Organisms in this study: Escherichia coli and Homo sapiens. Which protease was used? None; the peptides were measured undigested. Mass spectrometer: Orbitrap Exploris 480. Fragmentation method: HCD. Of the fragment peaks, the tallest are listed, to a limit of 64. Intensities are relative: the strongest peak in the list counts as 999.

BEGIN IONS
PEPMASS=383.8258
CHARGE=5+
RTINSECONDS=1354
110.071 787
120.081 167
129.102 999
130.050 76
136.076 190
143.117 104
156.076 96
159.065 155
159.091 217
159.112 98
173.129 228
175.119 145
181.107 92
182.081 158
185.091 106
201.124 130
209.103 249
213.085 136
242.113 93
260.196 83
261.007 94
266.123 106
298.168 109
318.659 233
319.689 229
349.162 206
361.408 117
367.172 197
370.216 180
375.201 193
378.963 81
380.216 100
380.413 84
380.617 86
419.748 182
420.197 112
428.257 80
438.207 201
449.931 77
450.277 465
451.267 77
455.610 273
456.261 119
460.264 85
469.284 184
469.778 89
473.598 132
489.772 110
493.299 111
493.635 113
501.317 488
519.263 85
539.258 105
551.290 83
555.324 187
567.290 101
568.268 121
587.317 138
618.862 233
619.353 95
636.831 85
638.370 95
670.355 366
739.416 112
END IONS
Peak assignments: imm(H) 110.071, a2 181.107, b2 209.103, b3 266.123, y6^2 319.689, b4-H2O 349.162, b4 367.172, y7^2 370.216, prec-H2O^5 380.216, y8^2 419.748, b5-H2O 420.197, int. KNGK 428.257, b5 438.207, y13^3 455.610, y9^2 469.284, b10^2 489.772, y14^3 493.299, y14^3 iso1 493.635, y5 501.317, b6 551.290, y12^2 618.862, y6 638.370, y7 739.416
Likeliest peptide: HAGTALKNGKVVTHGGRVL (confidence 0.99)
Formula: C83H143N29O23 | Calculated mass: 1914.0912 Da | Precursor error: +0.8 ppm | Share of listed intensity explained: 41% | Bond coverage: 11 of 18 | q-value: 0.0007 | From protein: Trifunctional purine biosynthetic protein adenosine-3 (GART, P22102) | Taxon: Homo sapiens | Measured neutral mass: 1914.093 Da | Order not fixed by the main ion series: H1-A2, N8-K10, G15-L19